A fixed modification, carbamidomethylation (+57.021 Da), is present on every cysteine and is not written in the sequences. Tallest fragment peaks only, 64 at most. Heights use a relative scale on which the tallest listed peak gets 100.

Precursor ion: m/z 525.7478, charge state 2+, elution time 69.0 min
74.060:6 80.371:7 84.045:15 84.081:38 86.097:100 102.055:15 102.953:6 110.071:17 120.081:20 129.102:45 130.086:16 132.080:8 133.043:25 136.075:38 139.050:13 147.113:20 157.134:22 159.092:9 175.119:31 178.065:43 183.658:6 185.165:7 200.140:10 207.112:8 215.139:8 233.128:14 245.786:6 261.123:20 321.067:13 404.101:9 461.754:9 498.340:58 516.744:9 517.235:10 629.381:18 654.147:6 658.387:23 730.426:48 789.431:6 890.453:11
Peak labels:
175.119: y1
498.340: y4
629.381: y5
730.426: y6
890.453: y7
321.067: b2
404.101: b3-H2O
133.043: a1
516.744: precursor-H2O++
517.235: precursor-NH3++
74.060: T immonium
86.097: L/I immonium
Potential peptides:
#1 CCTMPLLR: 0.99
Modified residues: only the fixed ones
Precursor mass error: -0.9 ppm
Share of listed intensity explained: 43%
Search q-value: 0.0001
Protein match: Aminohydrolase (BATR1942_04195, A0ABM5LV14)
Location: 277-284
Order taken from the database: P5-L7

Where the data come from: The sample derives from Bacillus atrophaeus ATCC 9372. Proteins were subjected to digestion with trypsin. MS instrument: Q Exactive HF.